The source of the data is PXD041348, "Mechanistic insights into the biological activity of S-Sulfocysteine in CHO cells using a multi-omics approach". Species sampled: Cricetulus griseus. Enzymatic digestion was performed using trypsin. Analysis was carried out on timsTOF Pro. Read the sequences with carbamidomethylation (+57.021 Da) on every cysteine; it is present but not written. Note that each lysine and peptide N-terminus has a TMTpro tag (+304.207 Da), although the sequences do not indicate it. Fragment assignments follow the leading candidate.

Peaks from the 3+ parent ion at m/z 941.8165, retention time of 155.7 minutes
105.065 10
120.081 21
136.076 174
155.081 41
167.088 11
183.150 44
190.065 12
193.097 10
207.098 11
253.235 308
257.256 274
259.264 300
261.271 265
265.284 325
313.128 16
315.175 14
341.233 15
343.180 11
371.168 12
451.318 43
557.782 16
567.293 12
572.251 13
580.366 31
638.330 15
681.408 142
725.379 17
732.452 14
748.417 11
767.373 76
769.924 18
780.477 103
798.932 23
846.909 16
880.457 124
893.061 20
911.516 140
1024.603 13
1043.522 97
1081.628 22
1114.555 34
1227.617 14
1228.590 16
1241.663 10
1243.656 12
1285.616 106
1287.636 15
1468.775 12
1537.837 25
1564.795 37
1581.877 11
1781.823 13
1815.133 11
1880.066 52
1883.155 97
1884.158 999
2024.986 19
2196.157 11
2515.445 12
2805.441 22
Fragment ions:
ion	m/z
Y immonium	136.076
y3	681.408
y5	911.516
b5	880.457
b9	1285.616
y4	780.477
b6	1043.522
b4	767.373
y1	451.318
b7	1114.555
y2	580.366
y7	1081.628
b8	1228.590
b3	638.330
b14-H2O	1781.823
y6	1024.603
b2	567.293
y8	1241.663
Best match: MMAEIYANGPISCGIMVTEK, near certain
Modified residues: only the fixed ones
Molecular formula: C110[13C]14H205N25[15N]4O36S4
Error: -2.1 ppm
Explained intensity: 27%
Backbone bonds with an ion: 16 of 19
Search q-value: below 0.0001
From protein: Cathepsin Z (ctsz, Q9EPP7)
Residues: 204-223
Taxon: Cricetulus griseus
Neutral mass: 2822.428 Da
Stretches of unproven order: M1-M2, P10-S12